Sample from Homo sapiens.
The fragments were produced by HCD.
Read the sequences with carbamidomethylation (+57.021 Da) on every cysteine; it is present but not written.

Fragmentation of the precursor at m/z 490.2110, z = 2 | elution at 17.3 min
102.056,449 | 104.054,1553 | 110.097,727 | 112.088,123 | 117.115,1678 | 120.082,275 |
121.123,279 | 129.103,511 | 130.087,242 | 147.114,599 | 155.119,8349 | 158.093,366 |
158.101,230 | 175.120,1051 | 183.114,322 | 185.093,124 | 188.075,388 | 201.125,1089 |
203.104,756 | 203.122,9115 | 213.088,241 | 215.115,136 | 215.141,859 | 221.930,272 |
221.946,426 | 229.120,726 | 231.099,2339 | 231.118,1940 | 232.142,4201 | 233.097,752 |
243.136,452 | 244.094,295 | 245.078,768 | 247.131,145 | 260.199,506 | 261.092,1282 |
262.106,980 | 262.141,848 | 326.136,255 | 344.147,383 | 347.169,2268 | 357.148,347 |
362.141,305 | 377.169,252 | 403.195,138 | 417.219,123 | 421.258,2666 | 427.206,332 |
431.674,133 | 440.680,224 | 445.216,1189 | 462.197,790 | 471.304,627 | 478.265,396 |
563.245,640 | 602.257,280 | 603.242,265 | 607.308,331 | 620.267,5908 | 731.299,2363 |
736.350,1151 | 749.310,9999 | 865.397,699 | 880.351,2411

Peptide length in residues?
Residue count: 9.

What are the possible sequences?
VMEGTDDGR (confident)

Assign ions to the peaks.
175.120 y1, 232.142 y2, 347.169 y3, 462.197 y4, 563.245 y5, 620.267 y6, 749.310 y7, 880.351 y8, 440.680 y8++, 231.118 b2, 158.093 y1-NH3, 215.115 y2-NH3, 602.257 y6-H2O, 603.242 y6-NH3, 731.299 y7-H2O, 431.674 y8-H2O++, 203.122 a2, 233.097 internal ME-CO, 261.092 internal ME, 102.056 immonium E, 104.054 immonium M, 112.088 immonium R-NH3

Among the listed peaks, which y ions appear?
y1, y2, y3, y4, y5, y6, y7 and y8.

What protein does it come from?
Adipocyte plasma membrane-associated protein (APMAP, Q9HDC9), residues 230 to 238.

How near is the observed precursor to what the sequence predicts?
Calculated m/z 490.2111 implies an error of -0.2 ppm.

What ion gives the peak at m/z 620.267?
m/z 620.267 is assigned as y6, that is, the last 6 residues (GTDDGR), charge 1+.